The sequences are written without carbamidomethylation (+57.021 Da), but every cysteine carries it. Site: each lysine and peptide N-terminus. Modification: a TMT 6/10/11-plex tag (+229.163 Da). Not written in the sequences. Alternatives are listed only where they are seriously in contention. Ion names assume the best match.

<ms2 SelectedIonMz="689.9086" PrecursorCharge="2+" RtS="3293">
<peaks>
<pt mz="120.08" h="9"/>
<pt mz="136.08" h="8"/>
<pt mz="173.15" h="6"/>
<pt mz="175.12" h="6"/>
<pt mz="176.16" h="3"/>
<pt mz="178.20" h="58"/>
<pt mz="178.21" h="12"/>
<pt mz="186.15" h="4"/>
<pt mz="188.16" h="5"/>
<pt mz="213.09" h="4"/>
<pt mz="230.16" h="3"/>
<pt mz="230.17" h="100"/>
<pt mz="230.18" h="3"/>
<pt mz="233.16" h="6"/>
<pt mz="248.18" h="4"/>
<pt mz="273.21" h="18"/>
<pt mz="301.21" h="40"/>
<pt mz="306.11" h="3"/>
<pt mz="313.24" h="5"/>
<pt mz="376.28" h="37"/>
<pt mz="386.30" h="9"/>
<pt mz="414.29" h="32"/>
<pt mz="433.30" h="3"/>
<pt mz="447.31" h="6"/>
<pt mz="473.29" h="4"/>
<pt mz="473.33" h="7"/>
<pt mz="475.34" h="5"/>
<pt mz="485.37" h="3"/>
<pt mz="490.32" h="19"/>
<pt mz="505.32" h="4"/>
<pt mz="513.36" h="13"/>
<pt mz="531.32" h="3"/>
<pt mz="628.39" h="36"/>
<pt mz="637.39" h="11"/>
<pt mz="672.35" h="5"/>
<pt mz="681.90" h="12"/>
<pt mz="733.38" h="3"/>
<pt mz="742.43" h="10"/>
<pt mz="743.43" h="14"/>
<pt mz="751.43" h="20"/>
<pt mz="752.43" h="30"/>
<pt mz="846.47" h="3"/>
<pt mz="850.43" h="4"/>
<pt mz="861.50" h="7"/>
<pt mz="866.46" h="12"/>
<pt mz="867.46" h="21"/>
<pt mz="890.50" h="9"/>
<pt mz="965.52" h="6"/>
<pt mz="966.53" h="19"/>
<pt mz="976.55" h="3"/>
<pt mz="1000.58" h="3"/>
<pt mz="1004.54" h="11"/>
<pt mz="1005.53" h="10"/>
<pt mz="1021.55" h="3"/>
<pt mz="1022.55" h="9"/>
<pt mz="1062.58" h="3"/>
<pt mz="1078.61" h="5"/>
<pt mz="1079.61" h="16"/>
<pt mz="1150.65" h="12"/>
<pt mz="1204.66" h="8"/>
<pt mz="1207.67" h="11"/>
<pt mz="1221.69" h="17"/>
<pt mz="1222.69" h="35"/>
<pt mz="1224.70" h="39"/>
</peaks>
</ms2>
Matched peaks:
- 120.08: imm F
- 230.17: cleaved tag
- 273.21: a1
- 301.21: b1
- 376.28: y1
- 386.30: a2
- 414.29: b2
- 473.29: y2-NH3
- 485.37: a3
- 490.32: y2
- 513.36: b3
- 628.39: b4
- 637.39: y3
- 742.43: b5
- 751.43: y4
- 866.46: y5
- 965.52: y6
- 1078.61: y7
First choice: ALVDNFNK, probability 99%
PTMs: only the fixed ones
Monoisotopic mass: 1377.8022 Da
Mass error: +0.3 ppm
Organism: Mus musculus
Precursor neutral mass: 1377.803 Da
Order taken from the database: none

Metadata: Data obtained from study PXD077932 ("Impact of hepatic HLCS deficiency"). The sample derives from Mus musculus. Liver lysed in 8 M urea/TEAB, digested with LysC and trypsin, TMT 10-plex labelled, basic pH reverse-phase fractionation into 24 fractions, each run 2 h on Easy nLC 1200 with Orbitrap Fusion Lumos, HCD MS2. Sample conditions: run type: fraction series; material: liver; genotype: Hlcs floxed; time: 24 h fasted; tmt mix: eGFP-injected control and iCre-injected Hlcs liver knockout; fraction: 10. Digestion of the proteins employed trypsin. These are HCD spectra acquired on Orbitrap Fusion Lumos.